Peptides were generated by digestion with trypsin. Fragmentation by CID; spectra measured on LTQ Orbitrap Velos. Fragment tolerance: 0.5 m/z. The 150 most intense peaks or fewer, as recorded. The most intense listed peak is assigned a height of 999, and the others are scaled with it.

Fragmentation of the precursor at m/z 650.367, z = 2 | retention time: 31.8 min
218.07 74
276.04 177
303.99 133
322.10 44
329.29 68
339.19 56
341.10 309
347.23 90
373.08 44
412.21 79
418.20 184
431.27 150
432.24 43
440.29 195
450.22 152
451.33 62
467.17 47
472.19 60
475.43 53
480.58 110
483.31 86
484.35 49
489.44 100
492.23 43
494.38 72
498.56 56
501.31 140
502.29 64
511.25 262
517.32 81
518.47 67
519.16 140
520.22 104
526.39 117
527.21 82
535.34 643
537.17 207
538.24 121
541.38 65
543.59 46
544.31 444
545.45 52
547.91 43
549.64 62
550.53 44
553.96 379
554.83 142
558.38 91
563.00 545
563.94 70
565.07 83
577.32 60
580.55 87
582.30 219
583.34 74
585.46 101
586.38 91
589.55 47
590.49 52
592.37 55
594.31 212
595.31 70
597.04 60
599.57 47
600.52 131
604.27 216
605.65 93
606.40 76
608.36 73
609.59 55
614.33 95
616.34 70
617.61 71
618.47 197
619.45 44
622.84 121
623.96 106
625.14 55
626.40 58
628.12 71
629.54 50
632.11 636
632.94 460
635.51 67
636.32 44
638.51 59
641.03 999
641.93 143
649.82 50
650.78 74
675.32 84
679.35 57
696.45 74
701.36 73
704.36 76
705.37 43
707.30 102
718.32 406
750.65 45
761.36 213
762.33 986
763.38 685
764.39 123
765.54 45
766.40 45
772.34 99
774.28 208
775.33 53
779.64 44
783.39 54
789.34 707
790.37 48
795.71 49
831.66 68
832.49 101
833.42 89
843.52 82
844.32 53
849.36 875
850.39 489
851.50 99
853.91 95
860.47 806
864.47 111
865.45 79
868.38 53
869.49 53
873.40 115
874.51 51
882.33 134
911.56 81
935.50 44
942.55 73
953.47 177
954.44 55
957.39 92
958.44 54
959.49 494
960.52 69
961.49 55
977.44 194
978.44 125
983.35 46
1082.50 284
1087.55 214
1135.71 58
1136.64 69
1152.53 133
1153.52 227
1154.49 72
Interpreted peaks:
mz,ion
218.07,y2 +AK
347.23,y3 +E
418.20,y4 +A
517.32,y5 +V
604.27,y6 +S
718.32,y7 +N
789.34,y8 +A
860.47,y9 +A
959.49,y10 +V
1087.55,y11 +Q
544.31,y11 2+
341.10,b3 +VIQ
440.29,b4 +V
511.25,b5 +A
582.30,b6 +A
696.45,b7 +N
783.39,b8 +S
953.47,b10 +VA
1082.50,b11 +E
1153.52,b12 +A
772.34,y8-NH3
679.35,b7-NH3
766.40,b8-NH3
864.47,b9-H2O
935.50,b10-H2O
412.21,a4
483.31,a5
641.03,prec-H2O 2+
583.34,b6 M+1
790.37,y8 M+1
954.44,b10 M+1
960.52,y10 M+1
1154.49,b12 M+1
First choice: VIQVAANSVAEAK (0.99)
Modifications: none
Calculated monoisotopic mass: 1298.7194 Da
Intensity explained: 33%
Bond coverage: 11 of 12
Precursor neutral mass: 1298.719 Da
Residues the ladder does not order: V1-I2